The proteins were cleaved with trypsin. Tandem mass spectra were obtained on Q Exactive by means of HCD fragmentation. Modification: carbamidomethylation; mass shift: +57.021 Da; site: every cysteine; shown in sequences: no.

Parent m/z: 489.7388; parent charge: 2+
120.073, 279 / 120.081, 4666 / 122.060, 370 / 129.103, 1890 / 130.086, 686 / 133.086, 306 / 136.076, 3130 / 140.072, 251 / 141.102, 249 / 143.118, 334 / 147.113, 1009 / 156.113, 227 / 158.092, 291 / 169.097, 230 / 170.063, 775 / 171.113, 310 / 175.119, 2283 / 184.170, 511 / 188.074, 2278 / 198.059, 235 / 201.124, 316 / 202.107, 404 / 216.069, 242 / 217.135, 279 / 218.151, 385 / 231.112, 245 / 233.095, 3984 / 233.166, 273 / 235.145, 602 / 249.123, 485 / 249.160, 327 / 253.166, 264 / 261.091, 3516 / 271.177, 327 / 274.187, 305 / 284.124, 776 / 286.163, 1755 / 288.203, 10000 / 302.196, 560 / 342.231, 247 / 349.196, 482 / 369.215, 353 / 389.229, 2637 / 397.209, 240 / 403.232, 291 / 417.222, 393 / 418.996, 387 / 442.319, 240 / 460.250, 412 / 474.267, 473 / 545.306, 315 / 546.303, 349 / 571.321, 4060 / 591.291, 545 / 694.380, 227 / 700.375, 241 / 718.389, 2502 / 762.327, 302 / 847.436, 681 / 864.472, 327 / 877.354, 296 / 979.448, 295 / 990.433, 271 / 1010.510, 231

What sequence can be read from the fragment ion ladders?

The uncharged mass of the precursor at m/z 489.7388 (2+) is 977.463 Da.

With water plus a proton (19.018) as the starting point, the y ladder from the C-terminus reads:
y1 175.119: +156.101 = R
y2 288.203: +113.084 = L/I
y3 403.232: +115.029 = D
y4 474.267: +71.035 = A
y5 571.321: +97.054 = P
y6 718.389: +147.068 = F
y7 847.436: +129.047 = E
Last y -> MH+ (whole peptide): 131.03 = M

Match: MEFPADIR, calculated mass 977.464 Da. These steps cannot tell L from I.

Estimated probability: 0.99
Labelled peaks: {"y1": 175.119, "y2": 288.203, "y3": 403.232, "y4": 474.267, "y5": 571.321, "y5²⁺": 286.163, "y6": 718.389, "y7": 847.436, "b2": 261.091, "y1-NH3": 158.092, "y2-NH3": 271.177, "y6-H2O": 700.375, "a2": 233.095, "internal-PA-CO": 141.102, "internal-PA": 169.097, "internal-PAD": 284.124, "internal-PADI": 397.209, "imm F": 120.081}